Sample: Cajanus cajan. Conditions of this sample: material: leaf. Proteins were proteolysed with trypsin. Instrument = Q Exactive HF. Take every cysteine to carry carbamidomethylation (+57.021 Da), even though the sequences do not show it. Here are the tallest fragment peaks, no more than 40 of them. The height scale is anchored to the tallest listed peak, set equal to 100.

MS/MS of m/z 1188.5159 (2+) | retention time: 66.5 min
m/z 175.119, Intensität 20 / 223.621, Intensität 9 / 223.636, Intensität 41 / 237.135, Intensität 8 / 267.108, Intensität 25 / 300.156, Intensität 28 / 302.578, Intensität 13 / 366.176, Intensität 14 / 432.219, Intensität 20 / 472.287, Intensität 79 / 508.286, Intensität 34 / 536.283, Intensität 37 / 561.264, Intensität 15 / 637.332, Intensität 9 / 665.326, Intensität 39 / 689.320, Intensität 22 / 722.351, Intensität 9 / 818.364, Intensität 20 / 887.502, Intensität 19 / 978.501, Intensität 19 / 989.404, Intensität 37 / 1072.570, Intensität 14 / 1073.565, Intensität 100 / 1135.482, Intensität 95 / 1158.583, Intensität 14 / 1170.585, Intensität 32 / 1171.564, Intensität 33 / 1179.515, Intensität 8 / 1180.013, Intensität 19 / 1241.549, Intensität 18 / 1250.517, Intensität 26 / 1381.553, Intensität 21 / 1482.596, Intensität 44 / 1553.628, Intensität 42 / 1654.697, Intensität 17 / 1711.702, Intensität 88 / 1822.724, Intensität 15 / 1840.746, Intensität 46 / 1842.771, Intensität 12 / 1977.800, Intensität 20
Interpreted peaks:
175.119,y1 +R
432.219,y3 +QE
561.264,y4 +E
689.320,y5 +Q
818.364,y6 +E
1135.482,y8 +WM
1250.517,y9 +D
1381.553,y10 +M
1482.596,y11 +T
1553.628,y12 +A
1654.697,y13 +T
1711.702,y14 +G
1840.746,y15 +E
1977.800,y16 +H
989.404,y16++
300.156,b3 +IGE
536.283,b5 +VH
665.326,b6 +E
722.351,b7 +G
1241.549,b12
1822.724,y15-H2O
508.286,a5
637.332,a6
1179.515,precursor-H2O++
1180.013,precursor-NH3++
237.135,internal-VH
267.108,internal-HE
366.176,internal-EVH
Leading candidate: IGEVHEGTATMDWMEQEQER
ID confidence: firm
Elemental formula: C98H150N28O37S2
Precursor mass error: +0.6 ppm
Matched intensity: 67%
Residues the ladder does not order: I1-E3, W13-M14, Q18-E19